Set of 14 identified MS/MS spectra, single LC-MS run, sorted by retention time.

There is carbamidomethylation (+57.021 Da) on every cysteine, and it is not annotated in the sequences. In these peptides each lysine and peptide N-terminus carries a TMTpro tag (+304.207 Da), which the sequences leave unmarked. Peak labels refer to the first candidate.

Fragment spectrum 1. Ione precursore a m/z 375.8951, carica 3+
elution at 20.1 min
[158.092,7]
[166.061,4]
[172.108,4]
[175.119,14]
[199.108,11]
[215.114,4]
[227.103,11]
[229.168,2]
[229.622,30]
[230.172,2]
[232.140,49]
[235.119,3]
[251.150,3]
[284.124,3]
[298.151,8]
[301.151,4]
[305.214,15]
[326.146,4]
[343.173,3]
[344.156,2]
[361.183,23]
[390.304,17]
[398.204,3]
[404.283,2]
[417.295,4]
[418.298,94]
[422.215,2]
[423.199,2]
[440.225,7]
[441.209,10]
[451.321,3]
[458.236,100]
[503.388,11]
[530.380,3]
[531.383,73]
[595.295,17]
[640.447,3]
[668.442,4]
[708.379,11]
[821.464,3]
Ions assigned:
| m/z | ion |
|---|---|
| 458.236 | y4 |
| 418.298 | b1 |
| 531.383 | b2 |
| 232.140 | y2 |
| 229.622 | y4++ |
| 361.183 | y3 |
| 390.304 | a1 |
| 595.295 | y5 |
| 305.214 | tag ion |
| 175.119 | y1 |
| 503.388 | a2 |
| 199.108 | internal-PE-CO |
| 708.379 | y6 |
| 227.103 | internal-PE |
| 441.209 | y4-NH3 |
| 298.151 | y5++ |
| 440.225 | y4-H2O |
| 158.092 | y1-NH3 |
| 668.442 | b3 |
| 215.114 | y2-NH3 |
| 284.124 | internal-PEG |
| 343.173 | y3-H2O |
| 640.447 | a3 |
| 235.119 | internal-HP |
| 251.150 | internal-IH |
| 344.156 | y3-NH3 |
Top candidate: LIHPEGR - confident, 99%

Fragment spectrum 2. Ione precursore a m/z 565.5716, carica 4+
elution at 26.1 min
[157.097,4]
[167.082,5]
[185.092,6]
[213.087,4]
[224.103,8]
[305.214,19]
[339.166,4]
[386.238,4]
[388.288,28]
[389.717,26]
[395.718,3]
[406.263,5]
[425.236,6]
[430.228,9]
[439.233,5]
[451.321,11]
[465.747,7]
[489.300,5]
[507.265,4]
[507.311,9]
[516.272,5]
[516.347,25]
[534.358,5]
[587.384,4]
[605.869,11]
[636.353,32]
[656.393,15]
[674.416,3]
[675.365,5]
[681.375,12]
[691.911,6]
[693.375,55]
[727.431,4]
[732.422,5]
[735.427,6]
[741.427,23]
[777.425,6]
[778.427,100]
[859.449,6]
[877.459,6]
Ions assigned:
| m/z | ion |
|---|---|
| 778.427 | y4 |
| 693.375 | b4 |
| 636.353 | b3 |
| 389.717 | y4++ |
| 516.347 | internal-TK-H2O |
| 741.427 | b9++ |
| 305.214 | tag ion |
| 656.393 | y6++ |
| 681.375 | y3 |
| 451.321 | y1 |
| 605.869 | y5++ |
| 507.311 | b2 |
| 735.427 | y8++ |
| 859.449 | b6-H2O |
| 691.911 | y7++ |
| 185.092 | internal-PS |
| 877.459 | b6 |
| 675.365 | b4-H2O |
| 167.082 | internal-PS-H2O |
| 489.300 | b2-H2O |
| 406.263 | b1 |
| 732.422 | b9-H2O++ |
| 534.358 | internal-TK |
| 157.097 | internal-PS-CO |
| 213.087 | internal-PD |
Top candidate: TTEGPSATKPDDK - confident, 99%

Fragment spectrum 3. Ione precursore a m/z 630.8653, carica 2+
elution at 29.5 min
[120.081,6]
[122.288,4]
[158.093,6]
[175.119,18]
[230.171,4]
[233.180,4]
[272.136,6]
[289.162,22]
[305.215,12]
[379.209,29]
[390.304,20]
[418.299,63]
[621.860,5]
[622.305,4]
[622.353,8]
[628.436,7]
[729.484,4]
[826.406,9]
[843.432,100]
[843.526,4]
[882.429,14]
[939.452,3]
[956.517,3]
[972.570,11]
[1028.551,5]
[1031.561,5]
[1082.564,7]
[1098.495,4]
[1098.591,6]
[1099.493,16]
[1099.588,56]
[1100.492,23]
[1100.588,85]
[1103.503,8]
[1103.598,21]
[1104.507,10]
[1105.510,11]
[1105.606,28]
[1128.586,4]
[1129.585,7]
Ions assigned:
| m/z | ion |
|---|---|
| 843.432 | y7 |
| 418.299 | b1 |
| 289.162 | y2 |
| 390.304 | a1 |
| 175.119 | y1 |
| 305.215 | tag ion |
| 972.570 | b6 |
| 826.406 | y7-NH3 |
| 622.353 | prec-NH3++ |
| 628.436 | b3 |
| 158.093 | y1-NH3 |
| 272.136 | y2-NH3 |
| 621.860 | prec-H2O++ |
| 843.526 | b5 |
| 729.484 | b4 |
Top candidate: IPITNENR - confident, 99%

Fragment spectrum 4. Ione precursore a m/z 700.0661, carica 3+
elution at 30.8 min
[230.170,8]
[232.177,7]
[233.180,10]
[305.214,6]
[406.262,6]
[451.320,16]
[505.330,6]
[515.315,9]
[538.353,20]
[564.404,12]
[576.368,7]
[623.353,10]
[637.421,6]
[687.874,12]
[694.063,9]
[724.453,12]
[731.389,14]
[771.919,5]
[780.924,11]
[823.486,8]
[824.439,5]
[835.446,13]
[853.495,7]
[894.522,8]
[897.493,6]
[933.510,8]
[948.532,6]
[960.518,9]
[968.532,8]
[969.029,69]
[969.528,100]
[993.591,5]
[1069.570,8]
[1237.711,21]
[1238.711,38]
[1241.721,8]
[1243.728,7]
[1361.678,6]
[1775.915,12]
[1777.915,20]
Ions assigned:
| m/z | ion |
|---|---|
| 538.353 | y2 |
| 451.320 | y1 |
| 731.389 | b7++ |
| 724.453 | y4 |
| 687.874 | b6++ |
| 780.924 | b8++ |
| 623.353 | b5++ |
| 515.315 | b3++ |
| 694.063 | prec-H2O+++ |
| 1069.570 | y7 |
| 853.495 | y5 |
| 637.421 | y3 |
| 1361.678 | y9 |
| 305.214 | tag ion |
| 824.439 | b9++ |
| 771.919 | b8-H2O++ |
Top candidate: KYESEESVSK - confident, 99%

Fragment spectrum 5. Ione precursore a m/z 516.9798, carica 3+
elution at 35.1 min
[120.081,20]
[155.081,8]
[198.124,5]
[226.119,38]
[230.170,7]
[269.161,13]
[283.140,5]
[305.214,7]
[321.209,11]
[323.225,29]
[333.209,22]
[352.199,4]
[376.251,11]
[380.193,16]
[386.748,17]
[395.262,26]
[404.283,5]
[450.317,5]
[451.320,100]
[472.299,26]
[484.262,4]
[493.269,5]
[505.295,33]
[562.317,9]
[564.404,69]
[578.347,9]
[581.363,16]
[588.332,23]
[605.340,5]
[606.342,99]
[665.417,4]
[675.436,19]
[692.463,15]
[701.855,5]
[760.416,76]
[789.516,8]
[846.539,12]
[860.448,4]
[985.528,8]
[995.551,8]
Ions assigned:
| m/z | ion |
|---|---|
| 451.320 | y1 |
| 606.342 | b3 |
| 760.416 | b5 |
| 564.404 | y2 |
| 226.119 | internal-PQ |
| 505.295 | b2 |
| 395.262 | y4++ |
| 472.299 | y6++ |
| 588.332 | b3-H2O |
| 675.436 | y3-NH3 |
| 386.748 | y4-NH3++ |
| 380.193 | internal-PGPQ |
| 692.463 | y3 |
| 846.539 | y5 |
| 376.251 | b1 |
| 578.347 | a3 |
| 155.081 | internal-PG |
| 985.528 | b7 |
| 789.516 | y4 |
| 305.214 | tag ion |
| 283.140 | internal-GPQ |
| 198.124 | internal-PQ-CO |
Top candidate: AETPGPQIK - confident, 99%

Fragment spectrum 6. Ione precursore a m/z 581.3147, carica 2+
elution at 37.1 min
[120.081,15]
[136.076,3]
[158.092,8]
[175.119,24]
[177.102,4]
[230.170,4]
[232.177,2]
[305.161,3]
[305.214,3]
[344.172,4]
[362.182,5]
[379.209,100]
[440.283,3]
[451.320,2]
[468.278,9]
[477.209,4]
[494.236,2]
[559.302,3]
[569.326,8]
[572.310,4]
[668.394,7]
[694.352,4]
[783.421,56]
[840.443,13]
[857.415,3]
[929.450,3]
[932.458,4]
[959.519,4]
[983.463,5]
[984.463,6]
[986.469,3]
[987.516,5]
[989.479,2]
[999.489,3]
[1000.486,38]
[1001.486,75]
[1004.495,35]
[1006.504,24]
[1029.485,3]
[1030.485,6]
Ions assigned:
| m/z | ion |
|---|---|
| 379.209 | y3 |
| 783.421 | b4 |
| 175.119 | y1 |
| 120.081 | imm(F) |
| 840.443 | b5 |
| 468.278 | b1 |
| 158.092 | y1-NH3 |
| 569.326 | b2 |
| 668.394 | b3 |
| 987.516 | b6 |
| 362.182 | y3-NH3 |
| 572.310 | prec-H2O++ |
| 959.519 | a6 |
| 694.352 | y6 |
| 477.209 | y4-NH3 |
| 136.076 | imm(Y) |
| 305.161 | y2-NH3 |
| 305.214 | tag ion |
| 440.283 | a1 |
| 494.236 | y4 |
Top candidate: YTVDGFR - confident, 99%

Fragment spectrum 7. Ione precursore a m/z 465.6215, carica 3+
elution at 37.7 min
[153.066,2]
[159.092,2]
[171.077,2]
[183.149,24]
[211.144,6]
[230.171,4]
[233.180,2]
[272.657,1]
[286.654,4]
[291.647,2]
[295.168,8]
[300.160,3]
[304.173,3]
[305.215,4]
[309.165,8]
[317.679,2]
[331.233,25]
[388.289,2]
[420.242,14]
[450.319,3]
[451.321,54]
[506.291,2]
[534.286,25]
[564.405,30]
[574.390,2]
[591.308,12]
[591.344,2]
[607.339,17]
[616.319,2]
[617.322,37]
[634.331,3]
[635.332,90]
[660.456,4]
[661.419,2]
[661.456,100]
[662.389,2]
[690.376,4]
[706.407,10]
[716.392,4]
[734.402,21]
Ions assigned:
| m/z | ion |
|---|---|
| 661.456 | y3 |
| 635.332 | b3 |
| 451.321 | y1 |
| 617.322 | b3-H2O |
| 564.405 | y2 |
| 534.286 | b2 |
| 331.233 | y3++ |
| 183.149 | internal-PL-CO |
| 734.402 | b4 |
| 607.339 | a3 |
| 420.242 | b1 |
| 706.407 | a4 |
| 211.144 | internal-PL |
| 305.215 | tag ion |
| 716.392 | b4-H2O |
| 506.291 | a2 |
Top candidate: DNTVPLK - probable, 95%

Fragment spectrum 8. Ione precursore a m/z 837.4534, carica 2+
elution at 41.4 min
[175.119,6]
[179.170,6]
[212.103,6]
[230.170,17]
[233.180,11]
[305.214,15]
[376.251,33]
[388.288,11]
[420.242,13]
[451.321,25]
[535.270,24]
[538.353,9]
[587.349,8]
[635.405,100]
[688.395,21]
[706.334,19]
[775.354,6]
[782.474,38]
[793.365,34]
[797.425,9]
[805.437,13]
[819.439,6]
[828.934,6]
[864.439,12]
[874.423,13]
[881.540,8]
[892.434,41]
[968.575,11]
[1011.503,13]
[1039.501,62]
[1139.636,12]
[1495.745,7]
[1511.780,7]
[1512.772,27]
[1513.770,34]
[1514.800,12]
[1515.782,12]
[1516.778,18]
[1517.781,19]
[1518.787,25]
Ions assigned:
| m/z | ion |
|---|---|
| 635.405 | y3 |
| 1039.501 | b7 |
| 892.434 | b6 |
| 782.474 | y4 |
| 793.365 | b5 |
| 451.321 | y1 |
| 535.270 | b2 |
| 706.334 | b4 |
| 305.214 | tag ion |
| 420.242 | b1 |
| 874.423 | b6-H2O |
| 1011.503 | a7 |
| 864.439 | a6 |
| 1139.636 | y8 |
| 968.575 | y6 |
| 538.353 | y2 |
| 881.540 | y5 |
| 828.934 | prec-NH3++ |
| 775.354 | b5-H2O |
Top candidate: DDGNSVFPSK - confident, 99%

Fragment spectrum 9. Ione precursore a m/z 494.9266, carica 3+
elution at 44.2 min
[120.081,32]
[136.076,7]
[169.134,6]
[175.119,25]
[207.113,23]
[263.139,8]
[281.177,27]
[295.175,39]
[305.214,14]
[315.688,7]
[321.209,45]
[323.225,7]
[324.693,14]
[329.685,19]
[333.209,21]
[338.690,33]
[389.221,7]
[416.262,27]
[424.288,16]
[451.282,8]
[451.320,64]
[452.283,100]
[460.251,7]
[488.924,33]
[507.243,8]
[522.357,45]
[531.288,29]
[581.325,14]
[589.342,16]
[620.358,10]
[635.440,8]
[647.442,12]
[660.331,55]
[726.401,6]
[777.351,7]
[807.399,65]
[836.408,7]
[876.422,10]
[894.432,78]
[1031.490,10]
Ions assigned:
| m/z | ion |
|---|---|
| 452.283 | b1 |
| 894.432 | y7 |
| 807.399 | y6 |
| 660.331 | y5 |
| 295.175 | b2++ |
| 338.690 | b3++ |
| 488.924 | prec-H2O+++ |
| 120.081 | imm(F) |
| 531.288 | y4 |
| 416.262 | y3 |
| 175.119 | y1 |
| 329.685 | b3-H2O++ |
| 424.288 | a1 |
| 589.342 | b2 |
| 305.214 | tag ion |
| 1031.490 | y8 |
| 876.422 | y7-H2O |
| 507.243 | y8-H2O++ |
Top candidate: FHSFEDQLR - confident, 99%

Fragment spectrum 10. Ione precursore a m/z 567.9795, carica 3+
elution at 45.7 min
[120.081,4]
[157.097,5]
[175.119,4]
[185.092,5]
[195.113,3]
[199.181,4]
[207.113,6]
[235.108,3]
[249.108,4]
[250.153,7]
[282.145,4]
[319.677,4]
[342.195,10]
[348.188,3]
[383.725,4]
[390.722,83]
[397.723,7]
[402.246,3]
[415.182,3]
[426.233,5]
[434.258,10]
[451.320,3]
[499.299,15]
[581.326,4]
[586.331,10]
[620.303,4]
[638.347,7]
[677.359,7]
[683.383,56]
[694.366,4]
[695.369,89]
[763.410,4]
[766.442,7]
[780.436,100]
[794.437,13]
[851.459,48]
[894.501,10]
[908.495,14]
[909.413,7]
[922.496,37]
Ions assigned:
| m/z | ion |
|---|---|
| 780.436 | y8 |
| 695.369 | b4 |
| 390.722 | y8++ |
| 683.383 | y7 |
| 851.459 | b6 |
| 922.496 | b7 |
| 499.299 | y5 |
| 908.495 | y10 |
| 794.437 | b5 |
| 342.195 | y7++ |
| 586.331 | y6 |
| 894.501 | a7 |
| 434.258 | b1 |
| 677.359 | b4-H2O |
| 638.347 | b3 |
| 250.153 | y5++ |
| 766.442 | a5 |
| 157.097 | internal-GV |
| 185.092 | internal-PS |
| 763.410 | y8-NH3 |
| 581.326 | b2 |
| 175.119 | y1 |
| 120.081 | imm(F) |
| 282.145 | internal-PPS |
| 195.113 | internal-PP |
| 402.246 | y4 |
Top candidate: EFGGVGAPPSPGVAR - confident, 99%

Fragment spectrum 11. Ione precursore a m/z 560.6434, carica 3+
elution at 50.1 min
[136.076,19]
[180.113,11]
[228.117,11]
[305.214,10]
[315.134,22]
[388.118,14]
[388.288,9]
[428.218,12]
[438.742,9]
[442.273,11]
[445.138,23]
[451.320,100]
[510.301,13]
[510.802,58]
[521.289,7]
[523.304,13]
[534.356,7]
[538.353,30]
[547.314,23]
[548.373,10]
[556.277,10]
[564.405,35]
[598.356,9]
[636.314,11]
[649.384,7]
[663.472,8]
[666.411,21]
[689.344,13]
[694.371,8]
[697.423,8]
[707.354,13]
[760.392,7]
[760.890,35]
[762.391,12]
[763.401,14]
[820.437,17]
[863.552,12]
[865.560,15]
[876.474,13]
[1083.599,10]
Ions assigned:
| m/z | ion |
|---|---|
| 451.320 | y1 |
| 136.076 | imm(Y) |
| 820.437 | b5 |
| 707.354 | b4 |
| 689.344 | b4-H2O |
| 305.214 | tag ion |
| 598.356 | y2 |
| 697.423 | y3-CH4SO |
| 534.356 | y2-CH4SO |
Top candidate: DAESLVYM(ox)K - confident, 98%

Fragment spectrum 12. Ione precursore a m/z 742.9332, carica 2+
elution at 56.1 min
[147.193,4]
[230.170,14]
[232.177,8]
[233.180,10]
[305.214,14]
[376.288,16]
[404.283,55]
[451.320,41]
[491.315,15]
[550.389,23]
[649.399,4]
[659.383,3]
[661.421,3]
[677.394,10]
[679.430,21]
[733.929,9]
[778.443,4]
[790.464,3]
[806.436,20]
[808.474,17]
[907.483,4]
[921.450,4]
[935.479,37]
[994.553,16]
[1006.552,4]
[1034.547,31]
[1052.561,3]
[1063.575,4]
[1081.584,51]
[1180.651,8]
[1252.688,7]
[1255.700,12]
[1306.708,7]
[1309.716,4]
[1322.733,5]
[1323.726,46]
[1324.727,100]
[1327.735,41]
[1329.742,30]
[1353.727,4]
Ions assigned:
| m/z | ion |
|---|---|
| 404.283 | b1 |
| 1081.584 | y6 |
| 451.320 | y1 |
| 935.479 | b5 |
| 1034.547 | b6 |
| 550.389 | y2 |
| 679.430 | y3 |
| 806.436 | b4 |
| 808.474 | y4 |
| 376.288 | a1 |
| 994.553 | y5 |
| 491.315 | b2 |
| 305.214 | tag ion |
| 677.394 | b3 |
| 733.929 | prec-H2O++ |
| 1006.552 | a6 |
| 907.483 | a5 |
| 1063.575 | y6-H2O |
| 649.399 | a3 |
| 778.443 | a4 |
| 659.383 | b3-H2O |
| 661.421 | y3-H2O |
| 790.464 | y4-H2O |
Top candidate: VSWEEVK - confident, 99%

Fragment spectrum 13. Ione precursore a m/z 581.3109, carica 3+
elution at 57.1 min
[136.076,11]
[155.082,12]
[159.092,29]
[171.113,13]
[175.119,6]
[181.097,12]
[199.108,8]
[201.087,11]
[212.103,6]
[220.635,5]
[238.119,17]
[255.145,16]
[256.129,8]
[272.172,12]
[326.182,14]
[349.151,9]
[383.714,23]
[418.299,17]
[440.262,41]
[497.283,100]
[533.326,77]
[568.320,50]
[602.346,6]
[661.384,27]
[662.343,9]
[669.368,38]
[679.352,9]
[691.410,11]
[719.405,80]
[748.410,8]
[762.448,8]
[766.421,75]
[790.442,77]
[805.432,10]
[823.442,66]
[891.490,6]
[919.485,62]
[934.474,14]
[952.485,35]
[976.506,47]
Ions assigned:
| m/z | ion |
|---|---|
| 497.283 | y5 |
| 719.405 | b3 |
| 790.442 | b4 |
| 533.326 | b2 |
| 766.421 | y8 |
| 823.442 | y9 |
| 919.485 | b5 |
| 568.320 | y6 |
| 976.506 | b6 |
| 440.262 | y4 |
| 669.368 | y7 |
| 952.485 | y10 |
| 159.092 | imm(W) |
| 383.714 | y8++ |
| 418.299 | b1 |
| 238.119 | internal-GPT-H2O |
| 255.145 | y2-NH3 |
| 934.474 | y10-H2O |
| 326.182 | y3-NH3 |
| 171.113 | internal-PT-CO |
| 181.097 | internal-PT-H2O |
| 155.082 | internal-GP |
| 272.172 | y2 |
| 691.410 | a3 |
| 201.087 | internal-AE |
| 805.432 | y9-H2O |
| 748.410 | y8-H2O |
| 199.108 | internal-PT |
| 256.129 | internal-GPT |
| 762.448 | a4 |
| 891.490 | a5 |
| 175.119 | y1 |
| 220.635 | y4++ |
Top candidate: LDWAEGPTAGPAPR - confident, 99%

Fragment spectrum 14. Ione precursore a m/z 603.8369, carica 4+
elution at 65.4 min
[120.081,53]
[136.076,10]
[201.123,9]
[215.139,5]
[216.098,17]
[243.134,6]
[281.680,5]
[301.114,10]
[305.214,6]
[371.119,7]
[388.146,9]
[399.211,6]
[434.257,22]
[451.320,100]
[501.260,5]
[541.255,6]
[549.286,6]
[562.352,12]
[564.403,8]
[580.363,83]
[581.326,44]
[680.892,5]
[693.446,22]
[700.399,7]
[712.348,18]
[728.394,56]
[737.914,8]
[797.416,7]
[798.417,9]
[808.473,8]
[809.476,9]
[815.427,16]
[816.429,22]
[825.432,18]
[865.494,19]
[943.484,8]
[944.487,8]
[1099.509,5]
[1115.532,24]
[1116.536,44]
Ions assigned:
| m/z | ion |
|---|---|
| 451.320 | y1 |
| 712.348 | b3 |
| 825.432 | b4 |
| 136.076 | imm(Y) |
| 564.403 | y2 |
| 737.914 | y10++ |
| 305.214 | tag ion |
| 549.286 | b2 |
| 680.892 | y9++ |
Top candidate: DEYLINSQTTEHIIK - confident, 98%

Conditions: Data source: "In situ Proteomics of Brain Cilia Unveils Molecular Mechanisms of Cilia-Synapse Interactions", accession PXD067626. Taxonomy: Mus musculus. Conditions of this sample: extract: streptavidin-enriched biotinylated proteins; fraction: fraction 5. Protease: trypsin. Which fragmentation method? HCD.